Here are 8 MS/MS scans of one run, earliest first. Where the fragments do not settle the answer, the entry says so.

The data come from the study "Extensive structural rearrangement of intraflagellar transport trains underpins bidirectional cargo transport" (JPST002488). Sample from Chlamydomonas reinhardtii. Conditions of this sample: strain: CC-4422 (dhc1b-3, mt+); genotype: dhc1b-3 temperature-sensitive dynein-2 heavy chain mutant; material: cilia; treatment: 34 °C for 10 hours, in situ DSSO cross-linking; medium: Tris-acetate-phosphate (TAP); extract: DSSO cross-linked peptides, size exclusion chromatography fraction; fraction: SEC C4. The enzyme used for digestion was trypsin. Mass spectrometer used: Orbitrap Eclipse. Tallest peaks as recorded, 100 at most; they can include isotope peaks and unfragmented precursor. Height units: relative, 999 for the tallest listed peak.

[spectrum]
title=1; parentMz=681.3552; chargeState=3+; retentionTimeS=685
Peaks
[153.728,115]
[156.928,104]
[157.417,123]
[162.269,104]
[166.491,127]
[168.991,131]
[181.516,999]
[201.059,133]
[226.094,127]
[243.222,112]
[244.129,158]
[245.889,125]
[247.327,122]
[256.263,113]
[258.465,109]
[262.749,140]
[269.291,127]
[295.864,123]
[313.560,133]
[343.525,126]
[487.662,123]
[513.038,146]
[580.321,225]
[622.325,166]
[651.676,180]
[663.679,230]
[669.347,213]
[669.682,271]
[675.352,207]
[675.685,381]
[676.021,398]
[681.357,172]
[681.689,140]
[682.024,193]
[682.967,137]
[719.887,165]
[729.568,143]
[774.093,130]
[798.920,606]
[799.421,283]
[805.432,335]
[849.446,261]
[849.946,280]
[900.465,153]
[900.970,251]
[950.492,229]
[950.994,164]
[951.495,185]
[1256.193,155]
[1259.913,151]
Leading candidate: AATTTGTTTTTTKPQPQHAK, 0.90
Modifications: none
Calculated monoisotopic mass: 2041.0440 Da
Error: -0.1 ppm
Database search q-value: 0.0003
Taxon: Chlamydomonas reinhardtii
Residues the ladder does not order: G6-T7, T8-K13, P14-Q15, P16-K20
Ion assignments:
580.321: y5
805.432: y7
719.887: y13^2+
798.920: y15^2+
849.446: y16^2+
950.492: y18^2+
244.129: b3
675.352: precursor-H2O^3+
675.685: precursor-NH3^3+
681.357: precursor^3+
676.021: precursor-NH3^3+ M+1
681.689: precursor^3+ M+1
682.024: precursor^3+ M+2
799.421: y15^2+ M+1
849.946: y16^2+ M+1
950.994: y18^2+ M+1
951.495: y18^2+ M+2

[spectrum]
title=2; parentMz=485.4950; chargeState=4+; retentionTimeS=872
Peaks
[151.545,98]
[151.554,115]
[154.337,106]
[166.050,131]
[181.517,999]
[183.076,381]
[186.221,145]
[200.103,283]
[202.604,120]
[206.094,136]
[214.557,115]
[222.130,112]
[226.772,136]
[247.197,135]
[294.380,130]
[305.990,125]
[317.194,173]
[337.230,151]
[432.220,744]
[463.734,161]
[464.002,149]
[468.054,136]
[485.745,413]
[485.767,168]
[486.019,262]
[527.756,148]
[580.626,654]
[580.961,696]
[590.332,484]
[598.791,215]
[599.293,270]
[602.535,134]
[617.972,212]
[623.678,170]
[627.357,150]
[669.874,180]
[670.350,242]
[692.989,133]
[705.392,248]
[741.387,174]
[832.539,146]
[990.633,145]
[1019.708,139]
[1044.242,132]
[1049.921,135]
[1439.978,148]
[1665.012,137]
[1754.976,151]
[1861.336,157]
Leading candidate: AQGSNAAIKESYEPM[Oxidation]KAK, 0.60
Ion assignments:
590.332: y5
670.350: y11^2+
741.387: y13^2+
580.626: y16^3+
200.103: b2
183.076: b2-NH3
580.961: y16^3+ M+1

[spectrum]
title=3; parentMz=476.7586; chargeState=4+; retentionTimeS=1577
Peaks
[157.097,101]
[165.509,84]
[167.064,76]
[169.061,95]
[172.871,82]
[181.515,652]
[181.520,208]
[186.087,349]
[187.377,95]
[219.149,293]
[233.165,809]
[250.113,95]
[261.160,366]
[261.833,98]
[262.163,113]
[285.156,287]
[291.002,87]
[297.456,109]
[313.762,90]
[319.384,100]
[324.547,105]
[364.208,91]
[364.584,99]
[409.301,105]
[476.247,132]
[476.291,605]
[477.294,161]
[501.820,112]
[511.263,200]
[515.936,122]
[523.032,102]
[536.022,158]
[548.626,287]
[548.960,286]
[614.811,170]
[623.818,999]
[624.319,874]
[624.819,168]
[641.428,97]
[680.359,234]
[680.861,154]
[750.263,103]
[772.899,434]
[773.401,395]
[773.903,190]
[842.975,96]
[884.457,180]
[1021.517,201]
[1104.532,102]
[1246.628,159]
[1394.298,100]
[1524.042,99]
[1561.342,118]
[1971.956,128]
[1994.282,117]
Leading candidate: LFVGQIPQHTTEQHIR, 0.90
Modifications: none
Calculated monoisotopic mass: 1903.0064 Da
Error: -0.6 ppm
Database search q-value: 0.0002
Residues the ladder does not order: L1-F2, G4-Q5, P7-Q8, T10-R16
Ion assignments:
884.457: y7
1021.517: y8
511.263: y8^2+
1246.628: y10
623.818: y10^2+
680.359: y11^2+
772.899: y13^2+
548.626: y14^3+
261.160: b2
614.811: y10-H2O^2+
233.165: a2
157.097: internal VG
186.087: internal GQ
285.156: internal VGQ
262.163: b2 M+1
548.960: y14^3+ M+1
624.319: y10^2+ M+1
624.819: y10^2+ M+2
680.861: y11^2+ M+1
773.401: y13^2+ M+1
773.903: y13^2+ M+2

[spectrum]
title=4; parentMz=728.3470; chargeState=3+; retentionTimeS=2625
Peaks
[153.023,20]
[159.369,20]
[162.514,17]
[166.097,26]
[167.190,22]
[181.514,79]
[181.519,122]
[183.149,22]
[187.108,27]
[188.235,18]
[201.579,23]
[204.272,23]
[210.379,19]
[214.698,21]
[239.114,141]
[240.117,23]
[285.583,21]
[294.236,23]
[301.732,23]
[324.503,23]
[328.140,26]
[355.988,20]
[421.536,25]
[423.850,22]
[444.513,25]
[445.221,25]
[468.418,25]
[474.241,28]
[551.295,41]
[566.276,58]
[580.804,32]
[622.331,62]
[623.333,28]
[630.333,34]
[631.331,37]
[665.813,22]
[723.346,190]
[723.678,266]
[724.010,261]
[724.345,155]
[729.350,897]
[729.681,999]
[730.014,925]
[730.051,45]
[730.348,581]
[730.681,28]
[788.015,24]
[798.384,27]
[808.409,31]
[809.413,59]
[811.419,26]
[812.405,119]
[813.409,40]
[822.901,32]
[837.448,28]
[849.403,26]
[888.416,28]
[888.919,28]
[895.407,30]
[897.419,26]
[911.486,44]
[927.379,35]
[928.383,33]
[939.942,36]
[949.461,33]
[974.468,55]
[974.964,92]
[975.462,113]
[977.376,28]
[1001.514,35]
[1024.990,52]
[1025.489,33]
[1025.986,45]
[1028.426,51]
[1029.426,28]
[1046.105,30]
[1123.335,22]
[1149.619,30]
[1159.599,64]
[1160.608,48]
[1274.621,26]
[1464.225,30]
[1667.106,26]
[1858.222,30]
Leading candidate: HTATDQSGETPLHWAATFGR, 0.90
Modifications: none
Calculated monoisotopic mass: 2182.0192 Da
Error: -0.0 ppm
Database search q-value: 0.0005
Taxon: Chlamydomonas reinhardtii
Residues the ladder does not order: H1-T2, A3-E9, P11-H13, A16-R20
Ion assignments:
551.295: y5
622.331: y6
808.409: y7
239.114: b2
927.379: b9
1028.426: b10
240.117: b2 M+1
623.333: y6 M+1
928.383: b9 M+1
1029.426: b10 M+1

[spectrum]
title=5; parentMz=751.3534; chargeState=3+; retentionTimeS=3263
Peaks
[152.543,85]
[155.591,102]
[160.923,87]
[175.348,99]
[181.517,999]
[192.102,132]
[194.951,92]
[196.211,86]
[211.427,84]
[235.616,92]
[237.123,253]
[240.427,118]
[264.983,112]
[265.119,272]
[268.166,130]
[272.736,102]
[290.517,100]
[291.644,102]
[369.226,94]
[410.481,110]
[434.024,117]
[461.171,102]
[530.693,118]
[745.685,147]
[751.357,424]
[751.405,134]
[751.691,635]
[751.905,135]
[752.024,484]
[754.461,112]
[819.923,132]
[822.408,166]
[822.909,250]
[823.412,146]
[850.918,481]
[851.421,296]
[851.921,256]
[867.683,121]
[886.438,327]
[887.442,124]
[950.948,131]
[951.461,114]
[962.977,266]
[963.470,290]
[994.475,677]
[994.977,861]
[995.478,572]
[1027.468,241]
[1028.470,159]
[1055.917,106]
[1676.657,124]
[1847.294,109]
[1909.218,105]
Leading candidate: YTSEAGPIMFKPTMM[Oxidation]FQTR, 0.50; or YTSEAGPIMFKPTM[Oxidation]MFQTR, 0.40
Taxon: Chlamydomonas reinhardtii
Ion assignments (top candidate):
1027.468: y8
822.408: y13^2+
850.918: y14^2+
886.438: y15^2+
994.475: y17^2+
265.119: b2
963.470: y8-CH4SO
237.123: a2
745.685: precursor-NH3^3+
751.357: precursor^3+
268.166: internal GPI
751.691: precursor^3+ M+1
752.024: precursor^3+ M+2
822.909: y13^2+ M+1
823.412: y13^2+ M+2
851.421: y14^2+ M+1
851.921: y14^2+ M+2
994.977: y17^2+ M+1
995.478: y17^2+ M+2
1028.470: y8 M+1

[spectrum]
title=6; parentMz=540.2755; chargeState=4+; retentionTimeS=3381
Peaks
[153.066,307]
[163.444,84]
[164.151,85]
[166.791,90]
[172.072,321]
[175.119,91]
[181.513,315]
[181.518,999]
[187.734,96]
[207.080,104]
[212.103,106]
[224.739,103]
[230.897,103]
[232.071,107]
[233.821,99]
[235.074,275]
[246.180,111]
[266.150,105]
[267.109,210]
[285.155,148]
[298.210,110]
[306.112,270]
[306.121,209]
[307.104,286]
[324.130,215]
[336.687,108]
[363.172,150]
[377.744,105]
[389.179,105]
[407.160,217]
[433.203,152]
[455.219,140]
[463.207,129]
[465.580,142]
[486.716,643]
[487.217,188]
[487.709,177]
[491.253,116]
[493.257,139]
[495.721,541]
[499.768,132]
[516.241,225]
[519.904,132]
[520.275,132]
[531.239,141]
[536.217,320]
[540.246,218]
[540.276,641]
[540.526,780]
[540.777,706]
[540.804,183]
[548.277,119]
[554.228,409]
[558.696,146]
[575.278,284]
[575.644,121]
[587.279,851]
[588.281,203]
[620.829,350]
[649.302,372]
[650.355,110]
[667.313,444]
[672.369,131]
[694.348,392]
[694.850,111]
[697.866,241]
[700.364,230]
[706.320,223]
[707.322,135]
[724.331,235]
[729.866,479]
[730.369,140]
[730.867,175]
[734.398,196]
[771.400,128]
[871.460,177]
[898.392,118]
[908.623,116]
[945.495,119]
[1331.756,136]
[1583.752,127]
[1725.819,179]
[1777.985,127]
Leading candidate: TREEALAM[Oxidation]IEHFHSMLVK, 0.90
Modifications: oxidation on M8
Calculated monoisotopic mass: 2157.0711 Da
Error: +0.8 ppm
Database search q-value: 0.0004
Taxon: Chlamydomonas reinhardtii
Residues the ladder does not order: T1-E4, I9-E10, H11-L16, V17-K18
Ion assignments:
246.180: y2
499.768: y8^2+
620.829: y10^2+
694.348: y11^2+
729.866: y12^2+
516.241: b4
587.279: b5
700.364: b6
771.400: b7
491.253: y8-NH3^2+
697.866: y12-CH4SO^2+
672.369: a6
540.276: precursor^4+
540.526: precursor^4+ M+1
540.777: precursor^4+ M+2
588.281: b5 M+1
694.850: y11^2+ M+1
730.369: y12^2+ M+1
730.867: y12^2+ M+2

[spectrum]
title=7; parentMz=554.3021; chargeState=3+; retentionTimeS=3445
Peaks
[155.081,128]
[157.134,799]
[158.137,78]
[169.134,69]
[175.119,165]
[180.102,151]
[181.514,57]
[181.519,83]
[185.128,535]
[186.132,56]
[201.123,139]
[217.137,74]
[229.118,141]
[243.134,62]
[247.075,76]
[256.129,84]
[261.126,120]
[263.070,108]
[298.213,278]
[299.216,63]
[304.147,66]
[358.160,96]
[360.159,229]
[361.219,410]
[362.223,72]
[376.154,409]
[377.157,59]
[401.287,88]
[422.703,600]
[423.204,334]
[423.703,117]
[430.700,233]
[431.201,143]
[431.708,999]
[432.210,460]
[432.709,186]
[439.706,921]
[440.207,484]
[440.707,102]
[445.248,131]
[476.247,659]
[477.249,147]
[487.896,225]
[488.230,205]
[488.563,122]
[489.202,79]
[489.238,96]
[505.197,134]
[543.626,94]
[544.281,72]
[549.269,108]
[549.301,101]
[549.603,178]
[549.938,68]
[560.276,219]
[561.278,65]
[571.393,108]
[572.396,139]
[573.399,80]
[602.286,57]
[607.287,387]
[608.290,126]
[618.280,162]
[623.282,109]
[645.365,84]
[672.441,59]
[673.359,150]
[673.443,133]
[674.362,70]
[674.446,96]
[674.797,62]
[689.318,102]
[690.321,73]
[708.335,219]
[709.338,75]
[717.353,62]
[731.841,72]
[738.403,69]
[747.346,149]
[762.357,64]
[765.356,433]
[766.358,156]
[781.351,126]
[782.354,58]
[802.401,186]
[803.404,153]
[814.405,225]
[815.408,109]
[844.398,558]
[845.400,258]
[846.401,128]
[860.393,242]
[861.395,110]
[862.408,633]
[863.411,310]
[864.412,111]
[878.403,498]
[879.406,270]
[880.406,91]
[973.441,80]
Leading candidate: APYELADTQTGILLR, 0.90
Modifications: none
Calculated monoisotopic mass: 1659.8832 Da
Error: +0.8 ppm
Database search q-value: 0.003
Taxon: Chlamydomonas reinhardtii
Residues the ladder does not order: A1-Q9, G11-I12
Ion assignments:
175.119: y1
401.287: y3
571.393: y5
672.441: y6

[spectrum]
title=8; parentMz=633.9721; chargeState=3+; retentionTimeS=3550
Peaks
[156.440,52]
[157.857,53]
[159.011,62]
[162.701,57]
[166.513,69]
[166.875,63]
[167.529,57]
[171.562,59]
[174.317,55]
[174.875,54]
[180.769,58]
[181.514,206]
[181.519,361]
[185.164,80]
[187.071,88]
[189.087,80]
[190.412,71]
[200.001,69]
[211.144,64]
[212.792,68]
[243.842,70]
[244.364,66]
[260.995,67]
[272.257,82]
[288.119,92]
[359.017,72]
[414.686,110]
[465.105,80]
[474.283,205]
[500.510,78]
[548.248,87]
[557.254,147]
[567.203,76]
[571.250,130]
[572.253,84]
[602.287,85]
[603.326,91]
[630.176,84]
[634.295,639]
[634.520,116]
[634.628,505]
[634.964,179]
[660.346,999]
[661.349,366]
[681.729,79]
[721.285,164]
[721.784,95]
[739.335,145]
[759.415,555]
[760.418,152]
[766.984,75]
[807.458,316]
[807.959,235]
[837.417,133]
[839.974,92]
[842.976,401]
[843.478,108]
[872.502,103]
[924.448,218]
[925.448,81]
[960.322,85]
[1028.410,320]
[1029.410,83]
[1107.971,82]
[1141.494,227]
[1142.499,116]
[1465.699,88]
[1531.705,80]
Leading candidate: GDTQHLSC[Carbamidomethyl]ELVGEWLR, 0.90
Modifications: carbamidomethylation on C8
Calculated monoisotopic mass: 1898.8945 Da
Error: -0.0 ppm
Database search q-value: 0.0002
Taxon: Chlamydomonas reinhardtii
Residues the ladder does not order: G1-S7, C8-E9, W14-R16
Ion assignments:
474.283: y3
603.326: y4
660.346: y5
759.415: y6
872.502: y7
739.335: b7
1028.410: b9
1141.494: b10
571.250: b10^2+
661.349: y5 M+1
760.418: y6 M+1
1029.410: b9 M+1
1142.499: b10 M+1